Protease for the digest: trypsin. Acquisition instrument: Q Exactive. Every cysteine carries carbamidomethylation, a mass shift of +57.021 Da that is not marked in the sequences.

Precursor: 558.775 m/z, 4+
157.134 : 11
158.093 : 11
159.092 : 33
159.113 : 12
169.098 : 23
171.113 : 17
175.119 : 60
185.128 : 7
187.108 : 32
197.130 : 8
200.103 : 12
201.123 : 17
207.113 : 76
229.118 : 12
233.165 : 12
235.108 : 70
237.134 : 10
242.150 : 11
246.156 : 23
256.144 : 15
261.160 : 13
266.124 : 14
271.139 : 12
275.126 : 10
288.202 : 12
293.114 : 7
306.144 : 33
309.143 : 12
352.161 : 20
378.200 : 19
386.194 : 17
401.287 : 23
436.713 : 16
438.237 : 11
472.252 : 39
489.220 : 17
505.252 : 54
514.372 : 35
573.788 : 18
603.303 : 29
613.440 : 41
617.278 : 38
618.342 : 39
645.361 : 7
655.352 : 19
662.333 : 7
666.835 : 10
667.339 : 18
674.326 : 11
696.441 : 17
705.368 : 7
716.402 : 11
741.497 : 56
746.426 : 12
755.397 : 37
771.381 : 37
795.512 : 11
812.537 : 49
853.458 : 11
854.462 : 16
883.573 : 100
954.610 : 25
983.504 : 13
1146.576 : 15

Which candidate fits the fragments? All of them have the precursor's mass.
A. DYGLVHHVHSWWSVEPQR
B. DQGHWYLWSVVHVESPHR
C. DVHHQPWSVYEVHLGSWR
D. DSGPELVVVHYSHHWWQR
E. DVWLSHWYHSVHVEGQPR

C.

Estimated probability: 99%
Peak assignments:
y1-NH3 158.093
W immonium 159.092
y1 175.119
a2 187.108
b5²⁺ 309.143
b3 352.161
y6²⁺ 378.200
b4 489.220
y4 505.252
y9²⁺ 573.788
b5 617.278
y11²⁺ 666.835
y6 755.397
y7 854.462
y8 983.504
y9 1146.576
Likely also present: YAAAQVLLLR, 2+, precursor 559.34. Ions: b2 235.108, y2 288.202, b3 306.144, y3 401.287, y4 514.372, y5 613.440, y6 741.497, y7 812.537, y8 883.573, y9 954.610